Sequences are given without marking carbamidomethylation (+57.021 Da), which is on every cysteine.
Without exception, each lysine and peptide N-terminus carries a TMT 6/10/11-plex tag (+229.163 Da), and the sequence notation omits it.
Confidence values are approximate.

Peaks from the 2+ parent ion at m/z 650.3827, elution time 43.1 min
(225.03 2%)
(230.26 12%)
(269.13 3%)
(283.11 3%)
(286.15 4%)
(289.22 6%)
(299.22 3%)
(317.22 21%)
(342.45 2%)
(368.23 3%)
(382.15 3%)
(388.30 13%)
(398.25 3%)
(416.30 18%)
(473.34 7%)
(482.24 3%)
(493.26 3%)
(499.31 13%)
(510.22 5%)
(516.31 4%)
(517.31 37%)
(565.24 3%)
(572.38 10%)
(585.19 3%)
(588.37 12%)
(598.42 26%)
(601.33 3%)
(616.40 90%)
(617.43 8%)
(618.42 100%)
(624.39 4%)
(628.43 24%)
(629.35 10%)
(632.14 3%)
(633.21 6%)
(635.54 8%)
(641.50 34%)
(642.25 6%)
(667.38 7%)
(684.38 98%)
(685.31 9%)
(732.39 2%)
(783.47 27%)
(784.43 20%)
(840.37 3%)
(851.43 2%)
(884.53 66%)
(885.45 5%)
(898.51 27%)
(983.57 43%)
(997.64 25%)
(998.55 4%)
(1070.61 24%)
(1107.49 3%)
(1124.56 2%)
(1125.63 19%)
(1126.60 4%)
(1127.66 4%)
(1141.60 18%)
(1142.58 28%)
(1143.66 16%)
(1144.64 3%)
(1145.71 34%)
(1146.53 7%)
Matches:
1. SVTVPANVQR (prob. 0.99)
Formula: C53[13C]4H99N16[15N]O17; Monoisotopic mass: 1298.7509 Da; Intensity explained: 61%; Cleavages seen: 8 of 9; Protein match: Aminoacyl tRNA synthase complex-interacting multifunctional protein 2 (AIMP2, Q13155); Residues: 292-301; Precursor neutral mass: 1298.751 Da; Termini: one end was not made by the enzyme; Order taken from the database: P5-A6
Assigned peaks: 516.31 -> y(4); 684.38 -> y(6); 783.47 -> y(7); 884.53 -> y(8); 983.57 -> y(9); 317.22 -> b(1); 416.30 -> b(2); 517.31 -> b(3); 616.40 -> b(4); 898.51 -> b(7); 997.64 -> b(8); 1125.63 -> b(9); 286.15 -> y(2)-NH3; 667.38 -> y(6)-NH3; 398.25 -> b(2)-H2O; 598.42 -> b(4)-H2O; 289.22 -> a(1); 388.30 -> a(2); 588.37 -> a(4); 499.31 -> b(3)-H2O or y(4)-NH3; 641.50 -> precursor-H2O^2; 617.43 -> b(4) iso1; 685.31 -> y(6) iso1; 885.45 -> y(8) iso1; 998.55 -> b(8) iso1; 1126.60 -> b(9) iso1

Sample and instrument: Sampled organism(s): Homo sapiens. Conditions of this sample: fraction: 18. Proteolysis: trypsin. Tandem mass spectra were obtained on Orbitrap Fusion Lumos by means of CID fragmentation. Low-resolution MS/MS; allow 0.5 m/z on fragment masses.